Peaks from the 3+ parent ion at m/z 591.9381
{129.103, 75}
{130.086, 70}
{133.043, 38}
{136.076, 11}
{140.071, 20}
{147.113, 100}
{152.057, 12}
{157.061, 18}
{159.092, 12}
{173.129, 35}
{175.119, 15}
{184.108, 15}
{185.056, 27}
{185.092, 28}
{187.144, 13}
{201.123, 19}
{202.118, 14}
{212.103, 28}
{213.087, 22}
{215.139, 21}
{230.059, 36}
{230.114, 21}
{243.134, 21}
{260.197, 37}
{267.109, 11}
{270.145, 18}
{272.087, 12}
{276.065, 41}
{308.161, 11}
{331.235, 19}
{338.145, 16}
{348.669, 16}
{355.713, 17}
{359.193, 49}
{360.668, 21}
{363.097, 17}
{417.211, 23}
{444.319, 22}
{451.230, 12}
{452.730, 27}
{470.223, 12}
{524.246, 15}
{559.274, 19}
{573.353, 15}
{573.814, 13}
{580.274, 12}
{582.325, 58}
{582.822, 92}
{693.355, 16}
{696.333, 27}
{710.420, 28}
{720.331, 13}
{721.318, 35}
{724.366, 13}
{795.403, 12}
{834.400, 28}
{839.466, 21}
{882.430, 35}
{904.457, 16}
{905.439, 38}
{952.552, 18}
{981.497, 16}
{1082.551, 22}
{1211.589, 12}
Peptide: C(cam)DSSLETVSVHAEPDK
Confidence in the match: firm
Other candidates: none found
Matched intensity: 35%
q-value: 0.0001
Protein match: Pyr_redox_2 domain-containing protein (wah-1, Q9U229)
Protein's organism: Caenorhabditis elegans
Neutral mass: 1772.792 Da
Order not shown by the fragments: C1-D2, S4-L5, A12-E13, P14-D15
Marked peaks: {"129.103": "y1-H2O", "130.086": "y1-NH3", "133.043": "a1", "147.113": "y1", "276.065": "b2", "338.145": "internal HAE", "348.669": "y6++", "359.193": "y3", "363.097": "b3", "470.223": "y4-H2O", "559.274": "y5", "696.333": "y6", "795.403": "y7", "882.430": "y8", "981.497": "y9", "1082.551": "y10", "1211.589": "y11"}
Likely interfering peptide: QTIEHELALK (2+), giving b2 230.114, y2 260.197, y3 331.235, y4 444.319, y6 710.420, y7 839.466, y8 952.552

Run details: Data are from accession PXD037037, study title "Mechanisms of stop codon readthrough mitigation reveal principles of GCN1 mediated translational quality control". The study covers Caenorhabditis elegans and Homo sapiens. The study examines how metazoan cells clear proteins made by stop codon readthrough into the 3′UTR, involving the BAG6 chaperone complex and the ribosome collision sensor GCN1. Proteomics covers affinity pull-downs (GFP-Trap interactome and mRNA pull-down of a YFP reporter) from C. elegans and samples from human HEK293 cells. Protein cleavage by trypsin. Recorded with HCD fragmentation (instrument: Q Exactive HF).